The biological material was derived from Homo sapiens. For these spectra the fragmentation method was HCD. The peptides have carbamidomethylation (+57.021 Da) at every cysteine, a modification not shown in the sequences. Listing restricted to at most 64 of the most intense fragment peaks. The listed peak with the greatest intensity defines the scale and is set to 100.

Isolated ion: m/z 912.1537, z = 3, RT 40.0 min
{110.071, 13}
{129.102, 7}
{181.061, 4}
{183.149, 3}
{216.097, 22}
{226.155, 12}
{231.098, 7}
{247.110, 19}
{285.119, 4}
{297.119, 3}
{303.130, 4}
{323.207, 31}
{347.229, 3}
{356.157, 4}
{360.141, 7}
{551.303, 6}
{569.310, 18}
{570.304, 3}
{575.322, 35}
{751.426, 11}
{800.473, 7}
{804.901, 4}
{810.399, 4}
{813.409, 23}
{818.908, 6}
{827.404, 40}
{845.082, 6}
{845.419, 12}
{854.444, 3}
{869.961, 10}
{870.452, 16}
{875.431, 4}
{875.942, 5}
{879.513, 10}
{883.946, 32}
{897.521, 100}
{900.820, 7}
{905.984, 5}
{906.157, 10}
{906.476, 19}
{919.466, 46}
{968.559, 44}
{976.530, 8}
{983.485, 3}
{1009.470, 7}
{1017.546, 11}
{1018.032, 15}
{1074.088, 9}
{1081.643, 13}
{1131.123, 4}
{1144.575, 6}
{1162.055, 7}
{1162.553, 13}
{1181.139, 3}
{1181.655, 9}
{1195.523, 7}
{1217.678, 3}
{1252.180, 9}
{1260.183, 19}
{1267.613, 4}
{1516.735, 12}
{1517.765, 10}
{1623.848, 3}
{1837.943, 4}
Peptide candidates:
* SQSATLLGQRWSSNHLAPPKPMSLK (0.99)
Mods: none; Calculated monoisotopic mass: 2733.4385 Da; Explained intensity: 65%; Order taken from the database: S1-Q2, T5-L6, G8-N14, P19-K20, P21-M22, S23-K25
Marked peaks: 110.071 [Imm-H]; 129.102 [y1-H2O]; 216.097 [b2]; 226.155 [int(PK)]; 285.119 [b3-H2O]; 303.130 [b3]; 323.207 [int(PPK)]; 347.229 [y3]; 356.157 [b4-H2O]; 551.303 [int(PPKPM)]; 575.322 [y5]; 800.473 [y7]; 827.404 [b15++]; 875.431 [b16-NH3++]; 879.513 [y8-H2O]; 883.946 [b16++]; 897.521 [y8]; 906.157 [p-H2O+++]; 906.476 [p-NH3+++]; 919.466 [b17++]; 968.559 [y9]; 1017.546 [y18++]; 1074.088 [y19++]; 1081.643 [y10]; 1181.139 [y21++]; 1260.183 [y23++]; 1516.735 [b14]; 1837.943 [b17]